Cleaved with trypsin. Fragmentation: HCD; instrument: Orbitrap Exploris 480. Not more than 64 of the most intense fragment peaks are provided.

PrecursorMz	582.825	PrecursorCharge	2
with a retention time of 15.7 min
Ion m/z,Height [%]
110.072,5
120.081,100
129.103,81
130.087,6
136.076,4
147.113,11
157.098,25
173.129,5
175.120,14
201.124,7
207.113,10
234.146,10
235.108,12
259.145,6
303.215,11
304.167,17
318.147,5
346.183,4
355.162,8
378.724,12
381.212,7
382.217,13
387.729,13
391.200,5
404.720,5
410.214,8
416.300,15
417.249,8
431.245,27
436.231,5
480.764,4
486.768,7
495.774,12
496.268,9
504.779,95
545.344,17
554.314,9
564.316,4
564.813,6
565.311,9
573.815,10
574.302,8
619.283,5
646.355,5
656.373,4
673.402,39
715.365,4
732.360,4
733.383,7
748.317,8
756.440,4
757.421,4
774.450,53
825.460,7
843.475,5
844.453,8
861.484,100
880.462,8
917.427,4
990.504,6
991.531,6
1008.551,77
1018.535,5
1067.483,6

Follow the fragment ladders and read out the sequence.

A neutral mass of 1163.635 Da follows from the precursor at m/z 582.825 with charge 2+.

For the y series, read from the C-terminus and start from water plus a proton (19.018):
y1 147.113: +128.095 = K
y2 303.215: +156.102 = R
y3 416.300: +113.085 = L/I
y4 545.344: +129.044 = E
y5 673.402: +128.058 = Q
y6 774.450: +101.048 = T
y7 861.484: +87.034 = S
y8 1008.551: +147.067 = F
MH+ exceeds the last y ion by 156.09, corresponding to a gap (could be R, or G + V, in either order)

From the N-terminus, the b series, with one proton (1.007) as its origin:
b 157.098: +156.091 = a gap (could be R, or G + V, in either order)
b 304.167: +147.069 = F
b 391.200: +87.033 = S
b 1018.535: +627.335 = a gap (residues unknown)
Delta (MH+ - H2O - last b): 128.10 = K

Combined: <156.091>FSTQELRK. These steps give only the mass of each gap. L = Leu or Ile.

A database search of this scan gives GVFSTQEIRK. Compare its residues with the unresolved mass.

Gap 156.091 -> GV (156.090)
Calculated mass 1163.630 Da; observed 1163.635 Da.

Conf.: confident
Assigned peaks:
| m/z | ion |
|---|---|
| 120.081 | immonium F |
| 129.103 | a2 |
| 130.087 | y1-NH3 |
| 147.113 | y1 |
| 157.098 | b2 |
| 207.113 | FS-CO internal |
| 235.108 | FS internal |
| 303.215 | y2 |
| 304.167 | b3 |
| 378.724 | y6-H2O++ |
| 387.729 | y6++ |
| 391.200 | b4 |
| 416.300 | y3 |
| 431.245 | y7++ |
| 495.774 | y8-H2O++ |
| 496.268 | y8-NH3++ |
| 504.779 | y8++ |
| 545.344 | y4 |
| 554.314 | y9++ |
| 573.815 | p-H2O++ |
| 656.373 | y5-NH3 |
| 673.402 | y5 |
| 756.440 | y6-H2O |
| 757.421 | y6-NH3 |
| 774.450 | y6 |
| 843.475 | y7-H2O |
| 844.453 | y7-NH3 |
| 861.484 | y7 |
| 991.531 | y8-NH3 |
| 1008.551 | y8 |
| 1018.535 | b9 |